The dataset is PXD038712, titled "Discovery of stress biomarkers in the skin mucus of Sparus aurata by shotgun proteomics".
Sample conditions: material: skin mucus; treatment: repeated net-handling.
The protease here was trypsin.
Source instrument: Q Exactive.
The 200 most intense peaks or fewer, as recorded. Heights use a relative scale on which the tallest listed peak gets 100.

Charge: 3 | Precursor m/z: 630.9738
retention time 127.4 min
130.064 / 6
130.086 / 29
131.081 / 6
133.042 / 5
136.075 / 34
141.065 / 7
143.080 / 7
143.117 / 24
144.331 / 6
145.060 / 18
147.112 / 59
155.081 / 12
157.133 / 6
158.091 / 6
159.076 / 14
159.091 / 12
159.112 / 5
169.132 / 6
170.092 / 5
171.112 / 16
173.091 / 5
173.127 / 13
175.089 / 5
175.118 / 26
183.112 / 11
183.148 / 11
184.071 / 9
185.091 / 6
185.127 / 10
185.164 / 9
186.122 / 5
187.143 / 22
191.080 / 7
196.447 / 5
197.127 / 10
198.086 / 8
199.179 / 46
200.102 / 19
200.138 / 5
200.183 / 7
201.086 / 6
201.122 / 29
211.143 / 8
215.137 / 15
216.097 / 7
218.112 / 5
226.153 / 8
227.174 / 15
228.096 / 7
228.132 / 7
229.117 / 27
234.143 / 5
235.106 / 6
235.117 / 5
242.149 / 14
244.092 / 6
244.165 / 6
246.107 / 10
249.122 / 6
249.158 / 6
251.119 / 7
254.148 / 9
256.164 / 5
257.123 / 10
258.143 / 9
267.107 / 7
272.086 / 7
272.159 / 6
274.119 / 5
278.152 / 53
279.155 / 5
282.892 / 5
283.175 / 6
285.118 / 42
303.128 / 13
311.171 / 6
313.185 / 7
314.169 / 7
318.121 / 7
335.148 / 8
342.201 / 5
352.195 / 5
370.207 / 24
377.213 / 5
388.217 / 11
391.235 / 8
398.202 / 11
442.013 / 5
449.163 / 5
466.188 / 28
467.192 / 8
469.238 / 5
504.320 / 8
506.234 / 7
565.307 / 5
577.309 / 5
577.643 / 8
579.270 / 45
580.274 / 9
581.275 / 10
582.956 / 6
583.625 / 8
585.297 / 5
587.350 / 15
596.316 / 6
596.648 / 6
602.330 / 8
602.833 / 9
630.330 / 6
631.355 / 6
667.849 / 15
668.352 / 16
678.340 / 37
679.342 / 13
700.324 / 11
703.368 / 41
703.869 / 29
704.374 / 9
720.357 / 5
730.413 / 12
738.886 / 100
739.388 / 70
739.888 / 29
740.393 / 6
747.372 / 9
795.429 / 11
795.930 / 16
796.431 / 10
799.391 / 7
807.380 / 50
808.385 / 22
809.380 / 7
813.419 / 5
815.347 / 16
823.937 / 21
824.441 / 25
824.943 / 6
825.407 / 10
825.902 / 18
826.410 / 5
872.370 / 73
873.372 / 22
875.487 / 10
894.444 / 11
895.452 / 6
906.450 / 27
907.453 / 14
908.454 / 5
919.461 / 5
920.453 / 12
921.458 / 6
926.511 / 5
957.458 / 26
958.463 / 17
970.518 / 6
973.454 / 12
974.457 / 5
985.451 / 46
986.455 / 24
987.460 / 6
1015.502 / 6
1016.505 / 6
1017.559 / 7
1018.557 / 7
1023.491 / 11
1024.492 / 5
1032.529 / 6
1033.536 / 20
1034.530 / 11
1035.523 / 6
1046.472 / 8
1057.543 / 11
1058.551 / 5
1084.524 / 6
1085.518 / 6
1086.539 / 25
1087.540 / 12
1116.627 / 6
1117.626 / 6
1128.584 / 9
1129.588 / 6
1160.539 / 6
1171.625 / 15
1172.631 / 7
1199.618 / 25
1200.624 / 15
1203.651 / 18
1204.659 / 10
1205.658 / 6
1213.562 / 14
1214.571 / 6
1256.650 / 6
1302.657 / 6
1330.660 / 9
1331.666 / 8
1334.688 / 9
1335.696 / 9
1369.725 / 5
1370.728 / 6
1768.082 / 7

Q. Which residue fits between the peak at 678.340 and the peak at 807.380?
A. The gap equals 129.040 and corresponds to glutamate (E), which has a residue mass of 129.043.

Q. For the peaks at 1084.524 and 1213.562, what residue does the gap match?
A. The peaks are 129.038 apart, matching glutamate (E) with residue mass 129.043.

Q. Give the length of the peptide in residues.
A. Peptide length = 16 residues.

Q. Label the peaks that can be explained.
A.
* 133.042 = C(cam) immonium
* 158.091 = y1-NH3
* 175.118 = y1
* 318.121 = y2-NH3
* 335.148 = y2
* 342.201 = IVE internal
* 449.163 = y3-NH3
* 466.188 = y3
* 467.192 = y3+i
* 579.270 = y4
* 580.274 = y4+i
* 585.297 = b5
* 678.340 = y5
* 679.342 = y5+i
* 700.324 = b6
* 807.380 = y6
* 808.385 = y6+i
* 815.347 = b7
* 872.370 = b8
* 873.372 = b8+i
* 906.450 = y7
* 907.453 = y7+i
* 908.454 = y7+2i
* 957.458 = a9
* 958.463 = a9+i
* 985.451 = b9
* 986.455 = b9+i
* 987.460 = b9+2i
* 1084.524 = b10
* 1085.518 = b10+i
* 1213.562 = b11
* 1214.571 = b11+i

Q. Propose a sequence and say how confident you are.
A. RLEGEDDGIVEVLMC(cam)R
Est. probability: 99%
Close rivals: none close
Probable second peptide in the scan: SGTGIAAMSVMRPELIMK, charge 3, m/z 631.33; its peaks: b2 145.060, y1 147.112, b3 246.107, y2 278.152, b4 303.128, y3 391.235, y4 504.320, y6 730.413, y8 1017.559, y9 1116.627, y10 1203.651, y11 1334.688